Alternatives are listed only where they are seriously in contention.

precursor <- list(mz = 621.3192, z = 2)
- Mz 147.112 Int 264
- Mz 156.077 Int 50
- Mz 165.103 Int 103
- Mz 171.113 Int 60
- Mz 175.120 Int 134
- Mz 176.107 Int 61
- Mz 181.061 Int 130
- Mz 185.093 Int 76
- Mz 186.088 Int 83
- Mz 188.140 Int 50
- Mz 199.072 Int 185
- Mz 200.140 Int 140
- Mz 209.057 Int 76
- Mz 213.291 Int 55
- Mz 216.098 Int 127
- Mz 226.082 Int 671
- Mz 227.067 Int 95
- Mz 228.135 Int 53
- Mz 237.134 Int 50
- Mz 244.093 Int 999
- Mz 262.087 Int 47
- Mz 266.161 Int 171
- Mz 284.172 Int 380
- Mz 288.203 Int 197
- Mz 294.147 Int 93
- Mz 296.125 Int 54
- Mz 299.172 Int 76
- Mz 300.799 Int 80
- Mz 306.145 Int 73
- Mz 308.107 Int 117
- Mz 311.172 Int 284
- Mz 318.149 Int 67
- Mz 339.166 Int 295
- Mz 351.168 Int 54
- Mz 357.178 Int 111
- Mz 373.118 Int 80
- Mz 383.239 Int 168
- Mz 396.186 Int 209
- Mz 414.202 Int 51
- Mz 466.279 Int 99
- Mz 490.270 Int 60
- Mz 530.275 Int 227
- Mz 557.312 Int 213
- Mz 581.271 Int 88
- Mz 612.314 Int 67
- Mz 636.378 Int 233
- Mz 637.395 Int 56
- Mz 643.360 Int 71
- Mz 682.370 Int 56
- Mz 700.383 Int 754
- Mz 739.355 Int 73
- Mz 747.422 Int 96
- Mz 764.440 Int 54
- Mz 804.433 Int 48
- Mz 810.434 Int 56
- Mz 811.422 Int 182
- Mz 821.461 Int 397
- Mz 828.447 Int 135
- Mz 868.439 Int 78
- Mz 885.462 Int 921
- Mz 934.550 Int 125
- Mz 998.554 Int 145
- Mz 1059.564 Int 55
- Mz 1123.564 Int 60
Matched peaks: 147.112 y1, 171.113 internal LG, 186.088 internal GQ, 200.140 internal NL-CO, 216.098 a2, 226.082 b2-H2O, 227.067 b2-NH3, 228.135 internal NL, 237.134 internal VH, 244.093 b2, 266.161 y2-H2O, 284.172 y2, 299.172 internal LGQ, 318.149 internal GIM[Oxidation], 339.166 b3-H2O, 357.178 b3, 383.239 y3, 396.186 b4-H2O, 414.202 b4, 466.279 y4-CH4SO, 530.275 y4, 581.271 b6-H2O, 612.314 parent-H2O++, 643.360 y5, 700.383 y6, 764.440 y7-CH4SO, 811.422 y7-NH3, 821.461 y8-CH4SO, 828.447 y7, 868.439 y8-NH3, 885.462 y8, 934.550 y9-CH4SO, 998.554 y9
ID: ENLGQGIM[Oxidation]VHK
Match probability: 99%
Alternatives: none
Modifications: oxidation on M8 | Theoretical neutral mass: 1240.6234 Da | Matched intensity: 71% | Bond coverage: 9 of 10 | Source protein: Epoxide hydrolase 1 (Ephx1, P07687) | Location: 376-386 | Neutral mass: 1240.624 Da | Order taken from the database: E1-N2

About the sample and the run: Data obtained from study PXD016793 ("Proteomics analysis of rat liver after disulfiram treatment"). Species: Rattus norvegicus. Sample details: strain: Sprague-Dawley; material: liver; treatment: disulfiram; dose: 100 mg/kg body weight; medium: standard diet; time: 12 weeks. Enzyme used for proteolysis: trypsin. Fragmentation: HCD; instrument: Q Exactive.